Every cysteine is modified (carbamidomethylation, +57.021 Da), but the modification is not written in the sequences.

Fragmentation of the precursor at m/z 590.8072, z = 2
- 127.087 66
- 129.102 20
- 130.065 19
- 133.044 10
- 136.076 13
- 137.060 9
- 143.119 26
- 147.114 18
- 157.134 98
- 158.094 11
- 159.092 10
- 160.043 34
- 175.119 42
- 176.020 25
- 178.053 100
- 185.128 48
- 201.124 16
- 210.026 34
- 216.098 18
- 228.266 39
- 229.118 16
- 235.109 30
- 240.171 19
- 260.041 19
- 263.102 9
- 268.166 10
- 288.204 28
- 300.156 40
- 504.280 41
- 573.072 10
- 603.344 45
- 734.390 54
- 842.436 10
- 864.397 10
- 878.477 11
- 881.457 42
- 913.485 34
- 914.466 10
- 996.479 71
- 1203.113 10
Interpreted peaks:
157.134 a2
158.094 y1-NH3
175.119 y1
185.128 b2
201.124 int. LD-CO
229.118 int. LD
235.109 int. DF-CO
263.102 int. DF
288.204 y2
300.156 b3
504.280 y4
603.344 y5
734.390 y6
881.457 y7
996.479 y8
Possible sequences: {"ALDFMVSEIR": "99%"}
Mods: none
Theoretical neutral mass: 1179.5958 Da
Share of listed intensity explained: 50%
Bond coverage: 7 of 9
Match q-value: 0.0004
Observed mass: 1179.600 Da
Order not shown by the fragments: A1-L2, S7-E8

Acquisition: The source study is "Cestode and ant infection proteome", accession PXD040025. Material from Temnothorax nylanderi was analysed. Digestion protease: trypsin. Instrument: Q Exactive HF, HCD.